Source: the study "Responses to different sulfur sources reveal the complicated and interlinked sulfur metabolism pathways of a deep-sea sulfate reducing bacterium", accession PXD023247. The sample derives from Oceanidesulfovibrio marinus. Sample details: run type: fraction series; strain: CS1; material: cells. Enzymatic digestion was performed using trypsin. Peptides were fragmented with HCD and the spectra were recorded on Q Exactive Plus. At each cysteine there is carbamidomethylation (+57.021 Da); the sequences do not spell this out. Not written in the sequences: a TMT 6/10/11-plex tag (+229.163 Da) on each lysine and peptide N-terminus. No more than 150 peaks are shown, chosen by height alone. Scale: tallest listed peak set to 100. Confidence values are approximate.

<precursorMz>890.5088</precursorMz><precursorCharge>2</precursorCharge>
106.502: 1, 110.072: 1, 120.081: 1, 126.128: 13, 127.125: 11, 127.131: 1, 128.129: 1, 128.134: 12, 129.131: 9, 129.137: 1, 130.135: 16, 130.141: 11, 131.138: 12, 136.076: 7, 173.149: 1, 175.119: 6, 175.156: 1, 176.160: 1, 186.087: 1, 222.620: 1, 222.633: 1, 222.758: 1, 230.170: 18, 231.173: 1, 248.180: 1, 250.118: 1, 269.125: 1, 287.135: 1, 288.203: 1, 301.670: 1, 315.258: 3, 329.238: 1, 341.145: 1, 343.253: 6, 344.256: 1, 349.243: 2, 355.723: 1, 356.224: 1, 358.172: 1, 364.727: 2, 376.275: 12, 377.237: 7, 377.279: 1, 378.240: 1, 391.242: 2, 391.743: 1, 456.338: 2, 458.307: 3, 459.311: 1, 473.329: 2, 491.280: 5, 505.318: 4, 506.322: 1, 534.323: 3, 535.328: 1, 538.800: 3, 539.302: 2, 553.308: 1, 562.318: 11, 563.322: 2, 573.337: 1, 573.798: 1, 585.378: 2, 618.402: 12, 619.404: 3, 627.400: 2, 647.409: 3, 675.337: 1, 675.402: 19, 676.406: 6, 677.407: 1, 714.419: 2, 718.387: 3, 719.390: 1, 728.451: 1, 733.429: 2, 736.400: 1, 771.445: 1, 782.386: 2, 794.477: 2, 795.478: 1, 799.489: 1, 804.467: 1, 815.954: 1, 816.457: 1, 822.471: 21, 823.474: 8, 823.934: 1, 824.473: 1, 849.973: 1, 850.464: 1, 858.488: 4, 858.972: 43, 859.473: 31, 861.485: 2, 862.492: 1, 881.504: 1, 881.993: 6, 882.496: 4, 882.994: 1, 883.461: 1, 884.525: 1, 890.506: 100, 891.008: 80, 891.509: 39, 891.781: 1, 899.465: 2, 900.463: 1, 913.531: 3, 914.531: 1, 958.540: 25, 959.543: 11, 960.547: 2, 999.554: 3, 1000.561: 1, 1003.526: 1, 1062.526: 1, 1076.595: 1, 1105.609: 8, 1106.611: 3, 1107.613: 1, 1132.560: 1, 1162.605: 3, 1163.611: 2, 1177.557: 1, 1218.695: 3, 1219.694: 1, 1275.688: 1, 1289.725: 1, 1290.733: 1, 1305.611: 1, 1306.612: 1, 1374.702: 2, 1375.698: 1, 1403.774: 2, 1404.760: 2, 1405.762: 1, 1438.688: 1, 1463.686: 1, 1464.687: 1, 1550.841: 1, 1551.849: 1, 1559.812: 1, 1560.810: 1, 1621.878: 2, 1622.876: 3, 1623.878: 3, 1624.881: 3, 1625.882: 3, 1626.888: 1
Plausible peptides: {"FNALFPGADIEK": "almost certain, 99%"}
Modifications: only the fixed ones
Elemental formula: C78[13C]8H132N16[15N]2O22
Monoisotopic mass: 1778.9973 Da
Mass error: +3.2 ppm
Share of listed intensity explained: 73%
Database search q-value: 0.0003
Organism: Oceanidesulfovibrio marinus
Precursor neutral mass: 1779.003 Da
Residues the ladder does not order: none
What each peak is: 120.081 is immonium F, 126.128 is reporter, 127.125 is reporter, 127.131 is reporter, 128.129 is reporter, 128.134 is reporter, 129.131 is reporter, 129.137 is reporter, 130.135 is reporter, 130.141 is reporter, 131.138 is reporter, 186.087 is NA internal, 230.170 is intact tag, 231.173 is intact tag isotope, 341.145 is PGAD internal, 349.243 is a1+, 376.275 is y1+, 377.237 is b1+, 377.279 is y1+ isotope, 378.240 is b1+ isotope, 491.280 is b2+, 505.318 is y2+, 506.322 is y2+ isotope, 534.323 is a3+, 535.328 is a3+ isotope, 553.308 is y8++, 562.318 is b3+, 563.322 is b3+ isotope, 618.402 is y3+, 619.404 is y3+ isotope, 647.409 is a4+, 675.402 is b4+, 676.406 is b4+ isotope, 677.407 is b4+ 2nd isotope, 733.429 is y4+, 794.477 is a5+, 795.478 is a5+ isotope, 804.467 is y5+, 822.471 is b5+, 823.474 is b5+ isotope, 824.473 is b5+ 2nd isotope, 861.485 is y6+, 862.492 is y6+ isotope, 881.504 is parent-H2O++, 881.993 is parent-NH3++, 882.496 is parent-NH3++ isotope, 882.994 is parent-NH3++ 2nd isotope, 890.506 is parent++, 891.008 is parent++ isotope, 891.509 is parent++ 2nd isotope, 958.540 is y7+, 959.543 is y7+ isotope, 960.547 is y7+ 2nd isotope, 1105.609 is y8+, 1106.611 is y8+ isotope, 1107.613 is y8+ 2nd isotope, 1162.605 is b9+, 1163.611 is b9+ isotope, 1218.695 is y9+, 1219.694 is y9+ isotope, 1275.688 is b10+, 1289.725 is y10+, 1290.733 is y10+ isotope, 1403.774 is y11+